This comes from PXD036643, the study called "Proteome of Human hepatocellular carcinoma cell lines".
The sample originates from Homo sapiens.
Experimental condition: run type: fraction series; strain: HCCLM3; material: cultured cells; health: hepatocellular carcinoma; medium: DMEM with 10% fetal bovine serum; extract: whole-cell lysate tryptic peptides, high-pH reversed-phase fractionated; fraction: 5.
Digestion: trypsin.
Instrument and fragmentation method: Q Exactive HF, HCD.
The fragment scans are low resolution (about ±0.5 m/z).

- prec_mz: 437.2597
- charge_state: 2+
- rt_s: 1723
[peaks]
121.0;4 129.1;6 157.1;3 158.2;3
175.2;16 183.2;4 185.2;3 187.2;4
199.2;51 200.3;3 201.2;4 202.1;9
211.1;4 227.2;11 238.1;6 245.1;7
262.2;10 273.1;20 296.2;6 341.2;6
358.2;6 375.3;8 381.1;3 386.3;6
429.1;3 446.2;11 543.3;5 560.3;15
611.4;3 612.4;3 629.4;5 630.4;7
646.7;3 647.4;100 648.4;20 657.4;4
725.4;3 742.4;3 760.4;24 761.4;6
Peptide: LLSNAISR (prob. 0.99)
Calculated monoisotopic mass: 872.5080 Da
Error: -3.6 ppm
From protein: E3 ubiquitin-protein ligase SMURF1 (SMURF1, Q9HCE7)
Peak identities:
mz,ion
157.1,y1-H2O
175.2,y1
199.2,a2
227.2,b2
245.1,y2-NH3
262.2,y2
296.2,b3-H2O
358.2,y3-NH3
375.3,y3
446.2,y4
543.3,y5-NH3
560.3,y5
612.4,b6
629.4,y6-H2O
630.4,y6-NH3
647.4,y6
648.4,y6 13C
742.4,y7-H2O
760.4,y7
761.4,y7 13C